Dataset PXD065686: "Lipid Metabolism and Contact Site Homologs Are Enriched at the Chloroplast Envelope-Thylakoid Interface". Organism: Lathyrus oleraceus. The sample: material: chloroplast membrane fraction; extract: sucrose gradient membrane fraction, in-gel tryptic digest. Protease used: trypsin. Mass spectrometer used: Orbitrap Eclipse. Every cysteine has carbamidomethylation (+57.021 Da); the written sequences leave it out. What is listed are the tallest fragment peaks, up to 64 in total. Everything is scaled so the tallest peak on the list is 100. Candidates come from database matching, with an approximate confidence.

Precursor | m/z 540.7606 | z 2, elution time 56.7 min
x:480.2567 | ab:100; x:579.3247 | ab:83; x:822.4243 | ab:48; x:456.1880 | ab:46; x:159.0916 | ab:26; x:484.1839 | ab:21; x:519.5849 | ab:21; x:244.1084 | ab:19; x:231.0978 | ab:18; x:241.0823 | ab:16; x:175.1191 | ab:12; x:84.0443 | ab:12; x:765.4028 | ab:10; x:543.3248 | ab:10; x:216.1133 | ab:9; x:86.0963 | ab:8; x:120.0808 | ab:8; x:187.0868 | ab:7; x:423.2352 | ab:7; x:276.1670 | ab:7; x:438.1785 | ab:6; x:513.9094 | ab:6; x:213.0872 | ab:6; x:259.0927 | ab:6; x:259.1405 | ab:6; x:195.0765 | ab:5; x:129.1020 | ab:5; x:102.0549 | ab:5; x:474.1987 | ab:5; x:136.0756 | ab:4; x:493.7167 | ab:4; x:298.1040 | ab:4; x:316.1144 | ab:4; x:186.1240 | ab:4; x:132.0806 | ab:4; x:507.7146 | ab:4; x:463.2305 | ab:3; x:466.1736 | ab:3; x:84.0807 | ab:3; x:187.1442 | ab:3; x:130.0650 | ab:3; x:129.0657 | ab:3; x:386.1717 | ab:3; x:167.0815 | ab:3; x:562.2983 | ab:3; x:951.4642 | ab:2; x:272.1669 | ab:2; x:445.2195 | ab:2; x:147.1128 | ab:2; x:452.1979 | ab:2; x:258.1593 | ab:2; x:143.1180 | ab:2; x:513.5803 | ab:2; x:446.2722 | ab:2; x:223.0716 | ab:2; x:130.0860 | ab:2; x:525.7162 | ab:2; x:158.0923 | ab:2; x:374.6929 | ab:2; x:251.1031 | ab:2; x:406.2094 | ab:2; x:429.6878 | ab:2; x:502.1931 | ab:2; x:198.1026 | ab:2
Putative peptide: EEGWVGFTR (very high)
Modifications: none
Formula: C49H69N13O15
Monoisotopic mass: 1079.5036 Da
Explained intensity: 70%
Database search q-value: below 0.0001
Source protein: Protein MITOFERRINLIKE 1 (KIW84_012746, A0A9D5BIA6)
Protein's organism: Pisum sativum
Residues the ladder does not order: none
Annotation:
84.0443: immonium E-H2O
102.0549: a(1)+
120.0808: immonium F
158.0923: y(1)-NH3+
159.0916: immonium W
175.1191: y(1)+
216.1133: int. GW-CO
231.0978: a(2)+
241.0823: b(2)-H2O+
244.1084: int. GW
258.1593: y(2)-H2O+
259.0927: b(2)+
259.1405: y(2)-NH3+
276.1670: y(2)+
298.1040: b(3)-H2O+
316.1144: b(3)+
374.6929: y(6)-NH3++
406.2094: y(3)-NH3+
423.2352: y(3)+
463.2305: y(4)-NH3+
474.1987: a(4)+
480.2567: y(4)+
484.1839: b(4)-H2O+
502.1931: b(4)+
562.2983: y(5)-NH3+
579.3247: y(5)+
765.4028: y(6)+
822.4243: y(7)+
951.4642: y(8)+